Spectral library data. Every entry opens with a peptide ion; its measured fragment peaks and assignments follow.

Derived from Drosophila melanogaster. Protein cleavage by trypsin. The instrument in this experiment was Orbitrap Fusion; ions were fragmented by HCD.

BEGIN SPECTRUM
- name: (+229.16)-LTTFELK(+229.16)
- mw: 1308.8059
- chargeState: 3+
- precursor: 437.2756
• 120.081|85 (immonium F)
• 167.081|1
• 173.149|1
• 176.159|2
• 186.091|1
• 186.153|1
• 188.159|2
• 197.128|8
• 210.149|1
• 213.649|2
• 215.139|3
• 221.128|2 (int TF-CO)
• 228.163|1
• 230.170|38 (intact tag)
• 241.170|1
• 245.183|1 (y2^2)
• 248.180|2
• 249.123|3 (int TF)
• 255.167|2
• 263.681|2
• 277.118|3 (int FE)
• 301.243|1
• 314.704|1
• 315.259|13 (a1)
• 329.238|3
• 331.254|3
• 343.254|27 (b1)
• 359.248|3 (y1-NH3)
• 375.270|1
• 376.275|100 (y1)
• 386.259|1
• 400.275|7
• 400.311|2
• 416.306|4 (a2)
• 426.291|12 (b2-H2O)
• 442.322|4
• 444.301|37 (b2)
• 457.296|2
• 473.328|4
• 483.312|6
• 483.347|1
• 488.356|1
• 489.359|62 (y2)
• 499.343|3
• 501.323|18
• 501.359|2
• 509.328|4
• 513.359|2
• 517.354|17 (a3)
• 527.338|36 (b3-H2O)
• 541.391|1
• 545.349|64 (b3)
• 600.391|15 (y3-H2O)
• 610.412|1
• 611.415|2
• 618.401|22 (y3)
• 620.395|3
• 646.411|1
• 648.391|4
• 664.422|16 (a4)
• 674.406|7 (b4-H2O)
• 692.417|19 (b4)
• 765.470|2 (y4)
• 793.464|7 (a5)
• 821.460|13 (b5)
END SPECTRUM
How sure: 0.99